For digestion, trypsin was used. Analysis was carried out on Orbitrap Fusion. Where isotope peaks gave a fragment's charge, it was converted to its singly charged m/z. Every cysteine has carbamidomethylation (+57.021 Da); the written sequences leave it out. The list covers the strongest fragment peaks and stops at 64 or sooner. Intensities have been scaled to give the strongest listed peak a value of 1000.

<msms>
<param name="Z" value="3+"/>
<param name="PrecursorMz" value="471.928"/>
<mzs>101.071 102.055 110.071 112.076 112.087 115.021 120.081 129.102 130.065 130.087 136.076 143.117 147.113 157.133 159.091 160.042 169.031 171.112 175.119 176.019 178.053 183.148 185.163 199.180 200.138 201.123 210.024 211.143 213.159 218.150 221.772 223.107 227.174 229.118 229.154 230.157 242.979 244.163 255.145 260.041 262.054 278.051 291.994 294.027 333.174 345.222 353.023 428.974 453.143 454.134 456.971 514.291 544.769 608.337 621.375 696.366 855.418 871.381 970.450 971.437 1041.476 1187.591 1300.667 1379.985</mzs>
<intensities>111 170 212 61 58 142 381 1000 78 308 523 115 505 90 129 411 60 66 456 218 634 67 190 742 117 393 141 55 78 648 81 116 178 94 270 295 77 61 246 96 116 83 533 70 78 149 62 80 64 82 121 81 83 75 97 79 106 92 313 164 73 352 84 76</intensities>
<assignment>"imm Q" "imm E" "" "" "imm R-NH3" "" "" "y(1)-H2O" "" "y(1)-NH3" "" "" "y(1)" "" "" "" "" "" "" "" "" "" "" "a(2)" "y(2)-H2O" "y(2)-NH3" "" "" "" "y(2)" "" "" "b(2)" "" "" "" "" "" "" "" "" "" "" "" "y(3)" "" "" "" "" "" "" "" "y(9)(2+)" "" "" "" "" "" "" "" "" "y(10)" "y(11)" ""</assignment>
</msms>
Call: LLVEQNRLDDAK [confident]
Chemical formula: C60H104N18O21; Backbone bonds with an ion: 6 of 11; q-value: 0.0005; Observed mass: 1412.762 Da; Residues the ladder does not order: E4-D9